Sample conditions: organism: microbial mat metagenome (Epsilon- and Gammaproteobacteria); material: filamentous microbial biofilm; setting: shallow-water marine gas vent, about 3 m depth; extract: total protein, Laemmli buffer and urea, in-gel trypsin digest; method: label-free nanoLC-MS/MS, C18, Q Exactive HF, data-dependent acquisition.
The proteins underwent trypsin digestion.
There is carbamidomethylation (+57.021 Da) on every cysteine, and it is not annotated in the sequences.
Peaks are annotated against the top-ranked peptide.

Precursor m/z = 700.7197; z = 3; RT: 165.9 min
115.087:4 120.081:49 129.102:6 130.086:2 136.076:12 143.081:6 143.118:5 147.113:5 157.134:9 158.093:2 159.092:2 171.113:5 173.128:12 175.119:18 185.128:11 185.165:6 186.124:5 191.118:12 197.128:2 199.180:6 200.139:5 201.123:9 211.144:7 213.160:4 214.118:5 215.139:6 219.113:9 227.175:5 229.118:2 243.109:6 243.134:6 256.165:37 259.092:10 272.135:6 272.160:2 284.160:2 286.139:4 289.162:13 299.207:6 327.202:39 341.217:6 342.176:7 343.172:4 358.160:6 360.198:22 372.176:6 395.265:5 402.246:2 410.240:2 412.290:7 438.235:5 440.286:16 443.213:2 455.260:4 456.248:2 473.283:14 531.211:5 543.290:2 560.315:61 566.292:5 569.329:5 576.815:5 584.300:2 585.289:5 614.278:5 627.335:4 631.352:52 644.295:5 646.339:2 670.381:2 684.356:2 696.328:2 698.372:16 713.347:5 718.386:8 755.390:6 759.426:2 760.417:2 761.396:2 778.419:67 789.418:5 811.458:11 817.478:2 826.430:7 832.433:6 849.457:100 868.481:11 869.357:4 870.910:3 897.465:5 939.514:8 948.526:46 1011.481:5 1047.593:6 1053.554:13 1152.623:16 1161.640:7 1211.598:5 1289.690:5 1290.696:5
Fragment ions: 175.119 (y1); 289.162 (y2); 360.198 (y3); 473.283 (y4); 560.315 (y5); 631.352 (y6); 778.419 (y7); 849.457 (y8); 948.526 (y9); 1047.593 (y10); 1161.640 (y11); 1289.690 (y13); 143.081 (b2); 256.165 (b3); 327.202 (b4); 440.286 (b5); 569.329 (b6); 698.372 (b7); 811.458 (b8); 868.481 (b9); 939.514 (b10); 1053.554 (b11); 1152.623 (b12); 158.093 (y1-NH3); 272.135 (y2-NH3); 343.172 (y3-NH3); 543.290 (y5-NH3); 761.396 (y7-NH3); 832.433 (y8-NH3); 115.087 (a2); 299.207 (a4); 412.290 (a5); 670.381 (a7); 143.118 (int. LG-CO); 157.134 (int. AI-CO); 171.113 (int. LG); 173.128 (int. SL-CO); 185.128 (int. AI); 186.124 (int. NV-CO); 191.118 (int. AF-CO); 201.123 (int. SL); 214.118 (int. NV); 215.139 (int. IE-CO); 219.113 (int. AF); 243.109 (int. GAN); 243.134 (int. IE); 259.092 (int. EE); 272.160 (int. ASL); 342.176 (int. GANV); 372.176 (int. IEE); 443.213 (int. AIEE); 120.081 (imm(F)); 1290.696 (y13+i)
Peptide call: AAIAIEELGANVVAFASLANR
Reliability: low
Other candidates: AALAIEELGANVVAFASLANR [low]
Measured neutral mass: 2099.137 Da